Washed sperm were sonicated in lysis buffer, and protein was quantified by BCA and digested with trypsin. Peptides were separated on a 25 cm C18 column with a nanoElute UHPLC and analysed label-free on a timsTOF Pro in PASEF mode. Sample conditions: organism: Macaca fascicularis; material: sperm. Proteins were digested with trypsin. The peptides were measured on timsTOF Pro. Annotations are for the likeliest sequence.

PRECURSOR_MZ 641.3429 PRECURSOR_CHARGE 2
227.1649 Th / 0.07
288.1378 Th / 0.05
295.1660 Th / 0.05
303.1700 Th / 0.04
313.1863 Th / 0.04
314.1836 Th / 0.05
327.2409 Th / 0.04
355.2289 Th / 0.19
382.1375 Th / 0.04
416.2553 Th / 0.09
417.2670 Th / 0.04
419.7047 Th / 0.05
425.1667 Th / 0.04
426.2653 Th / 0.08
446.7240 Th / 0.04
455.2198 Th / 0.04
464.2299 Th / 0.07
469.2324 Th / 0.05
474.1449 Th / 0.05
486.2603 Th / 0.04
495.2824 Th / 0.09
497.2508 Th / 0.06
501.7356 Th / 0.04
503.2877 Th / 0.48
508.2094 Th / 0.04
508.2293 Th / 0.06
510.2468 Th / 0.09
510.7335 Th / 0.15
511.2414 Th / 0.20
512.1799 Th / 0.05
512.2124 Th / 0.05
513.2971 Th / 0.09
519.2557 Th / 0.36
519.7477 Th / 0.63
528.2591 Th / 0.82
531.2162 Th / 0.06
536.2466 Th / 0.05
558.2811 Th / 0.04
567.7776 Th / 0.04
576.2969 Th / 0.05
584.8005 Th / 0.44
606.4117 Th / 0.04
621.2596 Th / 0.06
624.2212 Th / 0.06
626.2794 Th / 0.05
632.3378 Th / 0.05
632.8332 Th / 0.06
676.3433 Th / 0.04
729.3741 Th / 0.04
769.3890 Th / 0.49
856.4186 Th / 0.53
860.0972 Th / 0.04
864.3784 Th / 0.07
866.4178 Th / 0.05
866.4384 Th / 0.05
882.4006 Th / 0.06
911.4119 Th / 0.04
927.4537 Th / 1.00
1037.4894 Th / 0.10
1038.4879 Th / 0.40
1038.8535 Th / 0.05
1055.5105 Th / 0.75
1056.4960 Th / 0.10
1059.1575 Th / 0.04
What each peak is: 416.2553 = y3; 503.2877 = y4; 769.3890 = y6; 856.4186 = y7; 927.4537 = y8; 464.2299 = y8 2+; 1055.5105 = y9; 528.2591 = y9 2+; 584.8005 = y10 2+; 355.2289 = b3; 426.2653 = b4; 513.2971 = b5; 486.2603 = y4-NH3; 419.7047 = y7-H2O 2+; 1038.4879 = y9-NH3; 519.2557 = y9-H2O 2+; 519.7477 = y9-NH3 2+; 495.2824 = b5-H2O; 632.3378 = prec-H2O 2+; 632.8332 = prec-NH3 2+
Peptide matches: {"LIQASEHSLQR": "99%"}
Modified residues: none | Formula: C54H92N18O18 | Mass error: -9.7 ppm | Precursor neutral mass: 1280.671 Da | Order taken from the database: E6-H7, L9-R11